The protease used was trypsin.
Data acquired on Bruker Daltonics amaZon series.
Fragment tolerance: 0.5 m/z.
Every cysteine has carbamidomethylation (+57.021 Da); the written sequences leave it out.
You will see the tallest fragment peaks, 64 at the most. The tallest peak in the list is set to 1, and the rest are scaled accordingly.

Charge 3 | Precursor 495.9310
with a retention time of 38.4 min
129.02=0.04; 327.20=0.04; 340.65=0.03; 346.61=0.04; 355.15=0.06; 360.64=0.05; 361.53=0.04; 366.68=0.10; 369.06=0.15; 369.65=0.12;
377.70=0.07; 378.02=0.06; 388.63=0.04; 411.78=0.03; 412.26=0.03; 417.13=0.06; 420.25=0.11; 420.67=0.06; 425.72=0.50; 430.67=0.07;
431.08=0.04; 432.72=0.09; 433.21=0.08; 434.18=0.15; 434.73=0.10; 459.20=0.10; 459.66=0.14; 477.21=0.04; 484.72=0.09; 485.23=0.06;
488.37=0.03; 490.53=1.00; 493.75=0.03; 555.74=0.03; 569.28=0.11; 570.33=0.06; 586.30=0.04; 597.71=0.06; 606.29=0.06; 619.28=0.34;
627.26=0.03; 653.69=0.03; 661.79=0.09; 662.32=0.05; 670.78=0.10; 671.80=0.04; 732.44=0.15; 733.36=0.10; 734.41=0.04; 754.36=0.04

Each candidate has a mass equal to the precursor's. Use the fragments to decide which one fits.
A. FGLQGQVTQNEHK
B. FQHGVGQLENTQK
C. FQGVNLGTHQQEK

Pick B, FQHGVGQLENTQK.

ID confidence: confident
Labelled peaks: 619.28 y5, 732.44 y6, 366.68 y6 2+, 459.66 y8 2+, 569.28 b5, 754.36 b7, 377.70 b7 2+, 434.18 b8 2+, 670.78 b12 2+, 369.06 b7-H2O 2+ or b7-NH3 2+, 570.33 b5 isotope